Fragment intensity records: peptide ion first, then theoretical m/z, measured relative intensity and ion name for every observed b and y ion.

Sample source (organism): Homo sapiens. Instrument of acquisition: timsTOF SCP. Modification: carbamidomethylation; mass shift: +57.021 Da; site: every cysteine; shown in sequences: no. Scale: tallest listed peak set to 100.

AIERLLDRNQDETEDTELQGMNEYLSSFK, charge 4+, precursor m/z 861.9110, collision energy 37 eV
294.181	73	y2
381.213	53	y3
437.221	47	y7(2+)
468.245	46	y4
494.243	45	y8(2+)
559.763	24	y9(2+)
581.329	58	y5
583.356	30	b5
652.303	47	y11(2+)
662.852	79	b11(2+)
708.845	82	y12(2+)
744.393	100	y6
811.467	53	b7
842.418	24	b14(2+)
873.435	15	y7
899.932	44	b15(2+)
950.456	37	b16(2+)
987.478	56	y8
996.449	44	y17(2+)
1014.977	49	b17(2+)
1071.519	53	b18(2+)
1118.519	28	y9
1164.059	53	b20(2+)
1175.540	42	y10
1303.599	31	y11

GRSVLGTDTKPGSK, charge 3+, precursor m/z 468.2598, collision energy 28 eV
291.166	72	y3
301.162	24	b3
309.184	70	y6(2+)
388.219	100	y4
400.230	57	b4
417.222	23	y8(2+)
502.275	48	y10(2+)
513.314	42	b5
516.314	61	y5
570.336	36	b6
617.362	89	y6
671.383	18	b7
732.389	31	y7
786.410	27	b8
887.458	27	b9
890.458	57	y9
1015.553	41	b10

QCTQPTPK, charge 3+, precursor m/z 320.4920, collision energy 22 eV
345.213	46	y3
390.144	100	b3
442.266	64	y4
518.203	62	b4
570.325	77	y5

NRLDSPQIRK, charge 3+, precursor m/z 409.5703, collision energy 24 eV
271.151	54	b2
416.298	92	y3
499.262	100	b4
544.357	92	y4
586.294	9	b5
641.409	78	y5